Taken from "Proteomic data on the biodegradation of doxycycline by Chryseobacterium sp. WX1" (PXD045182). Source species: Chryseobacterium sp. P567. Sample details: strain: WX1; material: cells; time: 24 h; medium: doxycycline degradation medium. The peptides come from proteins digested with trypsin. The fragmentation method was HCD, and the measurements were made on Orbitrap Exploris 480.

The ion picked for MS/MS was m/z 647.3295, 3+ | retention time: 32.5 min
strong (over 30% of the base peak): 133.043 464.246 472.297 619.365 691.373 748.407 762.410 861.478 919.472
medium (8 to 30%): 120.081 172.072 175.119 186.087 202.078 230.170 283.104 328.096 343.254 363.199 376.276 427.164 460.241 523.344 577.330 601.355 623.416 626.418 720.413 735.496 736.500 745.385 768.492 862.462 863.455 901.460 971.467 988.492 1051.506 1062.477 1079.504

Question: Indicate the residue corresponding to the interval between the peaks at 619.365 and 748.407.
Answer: Peak-to-peak difference 129.042; matches glutamate (E), residue mass 129.043.

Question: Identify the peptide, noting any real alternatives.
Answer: (+229.16)-IEFENGC(+57.02)VANLTTSR (0.99)

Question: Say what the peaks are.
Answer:
120.081 immonium F
133.043 immonium C(cam)
172.072 int. NG
175.119 y1
186.087 int. AN
230.170 tag ion
343.254 b1
363.199 y3
464.246 y4
472.297 b2
577.330 y5
601.355 b3-H2O
619.365 b3
691.373 y6
720.413 a4
745.385 y7-NH3
748.407 b4
762.410 y7
861.478 y8
901.460 b6-H2O
919.472 b6
1051.506 a7
1062.477 b7-NH3
1079.504 b7

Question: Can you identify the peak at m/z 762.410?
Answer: m/z 762.410 represents y7, namely the last 7 residues (ANLTTSR), charge 1+.